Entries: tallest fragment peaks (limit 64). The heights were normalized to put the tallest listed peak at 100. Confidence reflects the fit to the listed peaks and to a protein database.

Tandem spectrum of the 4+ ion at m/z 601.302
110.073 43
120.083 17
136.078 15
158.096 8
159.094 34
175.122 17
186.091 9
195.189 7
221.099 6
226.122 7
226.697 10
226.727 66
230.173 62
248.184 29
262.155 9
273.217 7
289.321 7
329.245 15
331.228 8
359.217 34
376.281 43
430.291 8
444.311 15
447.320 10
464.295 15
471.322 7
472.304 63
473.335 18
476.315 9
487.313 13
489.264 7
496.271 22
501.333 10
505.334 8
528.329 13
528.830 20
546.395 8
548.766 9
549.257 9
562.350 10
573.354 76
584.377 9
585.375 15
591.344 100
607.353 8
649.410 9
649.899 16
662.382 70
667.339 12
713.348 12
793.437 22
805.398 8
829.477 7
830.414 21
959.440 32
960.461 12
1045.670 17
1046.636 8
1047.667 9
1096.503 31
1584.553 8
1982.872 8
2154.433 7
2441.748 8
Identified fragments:
175.122 → y1
262.155 → y2
496.271 → y4
667.339 → y6
830.414 → y7
959.440 → y8
1096.503 → y9
805.398 → y14^2
329.245 → b1
476.315 → b2
591.344 → b3
662.382 → b4
158.096 → y1-17
110.073 → imm. H
120.083 → imm. F
136.078 → imm. Y
230.173 → cleaved tag
Best hit: (+229.16)-VFDAMNASQIHEYGNPHSR
Certainty: 99%
Next best: none found
Elemental formula: C101[13C]4H157N30[15N]O32S; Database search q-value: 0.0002; Measured neutral mass: 2401.179 Da; Order taken from the database: N6-I10, G14-N15, P16-H17

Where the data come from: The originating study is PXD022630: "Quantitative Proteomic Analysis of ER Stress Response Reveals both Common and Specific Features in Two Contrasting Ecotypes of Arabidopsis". This one is from Arabidopsis thaliana. Recorded for this sample: material: whole seedlings. Digestion was done with trypsin. The measurements used Q Exactive as the mass spectrometer and HCD for fragmentation.